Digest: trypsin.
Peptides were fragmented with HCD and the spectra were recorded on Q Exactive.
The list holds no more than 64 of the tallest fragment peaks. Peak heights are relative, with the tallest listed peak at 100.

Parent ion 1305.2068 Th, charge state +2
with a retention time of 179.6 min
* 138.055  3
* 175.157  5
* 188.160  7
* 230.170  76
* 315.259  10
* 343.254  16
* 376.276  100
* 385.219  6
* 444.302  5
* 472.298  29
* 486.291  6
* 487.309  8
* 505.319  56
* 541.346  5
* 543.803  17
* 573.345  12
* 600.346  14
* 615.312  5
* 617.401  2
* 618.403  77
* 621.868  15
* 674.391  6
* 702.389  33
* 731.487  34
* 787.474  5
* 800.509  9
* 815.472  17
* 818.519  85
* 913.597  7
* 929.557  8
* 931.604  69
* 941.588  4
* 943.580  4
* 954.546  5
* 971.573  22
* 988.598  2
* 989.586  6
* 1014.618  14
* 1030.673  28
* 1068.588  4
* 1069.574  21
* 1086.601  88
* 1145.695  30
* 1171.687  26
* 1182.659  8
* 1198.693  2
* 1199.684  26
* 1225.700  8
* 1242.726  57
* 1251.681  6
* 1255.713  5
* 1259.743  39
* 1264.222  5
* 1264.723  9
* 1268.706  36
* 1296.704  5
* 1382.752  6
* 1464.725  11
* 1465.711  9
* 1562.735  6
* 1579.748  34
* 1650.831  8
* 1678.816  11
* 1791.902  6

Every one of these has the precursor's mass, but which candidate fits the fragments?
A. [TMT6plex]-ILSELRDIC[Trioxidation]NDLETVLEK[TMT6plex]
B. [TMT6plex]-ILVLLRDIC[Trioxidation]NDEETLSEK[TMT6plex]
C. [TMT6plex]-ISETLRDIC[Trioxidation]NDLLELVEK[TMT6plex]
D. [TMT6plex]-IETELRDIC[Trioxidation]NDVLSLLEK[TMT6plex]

The answer is D.

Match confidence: 90%
Marked peaks: 376.276 y1, 1086.601 b7, 818.519 y5, 618.403 y3, 230.170 tag ion, 931.604 y6, 1242.726 y9-NH3, 505.319 y2, 1259.743 y9, 1579.748 b11, 731.487 y4, 702.389 b4, 1145.695 y8, 472.298 b2, 1030.673 y7, 1171.687 a8, 1199.684 b8, 971.573 b6, 1069.574 y16++, 815.472 b5, 343.254 b1, 621.868 y9-NH3++, 573.345 b3, 1464.725 b10, 1678.816 b12, 315.259 a1, 800.509 y5-H2O, 487.309 y2-H2O, 1650.831 a12, 1182.659 b8-NH3, 913.597 y6-H2O, 385.219 internal LRD, 1562.735 b11-NH3, 674.391 a4, 1791.902 b13, 1296.704 parent-NH3++, 787.474 a5, 954.546 b6-NH3, 444.302 a2, 943.580 a6, 1068.588 b7-H2O